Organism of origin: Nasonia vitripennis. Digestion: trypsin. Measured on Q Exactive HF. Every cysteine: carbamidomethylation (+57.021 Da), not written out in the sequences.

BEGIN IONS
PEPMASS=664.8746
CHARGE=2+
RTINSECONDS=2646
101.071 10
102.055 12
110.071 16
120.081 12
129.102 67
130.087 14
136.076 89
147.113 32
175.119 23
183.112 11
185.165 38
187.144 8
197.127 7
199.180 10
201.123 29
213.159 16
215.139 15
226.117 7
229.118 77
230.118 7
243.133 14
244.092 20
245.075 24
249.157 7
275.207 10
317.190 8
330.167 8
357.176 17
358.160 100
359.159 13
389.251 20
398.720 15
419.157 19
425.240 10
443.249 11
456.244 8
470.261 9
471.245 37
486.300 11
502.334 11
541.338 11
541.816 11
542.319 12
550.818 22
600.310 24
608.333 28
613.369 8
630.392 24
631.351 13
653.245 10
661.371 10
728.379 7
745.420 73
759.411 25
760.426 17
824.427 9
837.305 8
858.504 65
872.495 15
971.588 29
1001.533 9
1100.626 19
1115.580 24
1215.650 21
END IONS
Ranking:
  IDELIDQINKK | 0.99
PTMs: none
Molecular formula: C58H101N15O20
Monoisotopic mass: 1327.7347 Da
Share of listed intensity explained: 63%
Backbone bonds with an ion: 10 of 10
Peak assignments: imm. Q (101.071), imm. E (102.055), y1-H2O (129.102), y1-NH3 (130.087), y1 (147.113), a2 (201.123), internal EL-CO (215.139), b2 (229.118), internal EL (243.133), internal DQ (244.092), internal DE (245.075), y2 (275.207), a3 (330.167), internal IDQ (357.176), b3 (358.160), y3 (389.251), a4 (443.249), internal LIDQ (470.261), b4 (471.245), y8²⁺ (486.300), y4 (502.334), y9-H2O²⁺ (541.816), y9-H2O²⁺+i (542.319), y9²⁺ (550.818), y10²⁺ (608.333), y5-NH3 (613.369), y5 (630.392), y6 (745.420), y7 (858.504), y8 (971.588), y9 (1100.626), y10 (1215.650)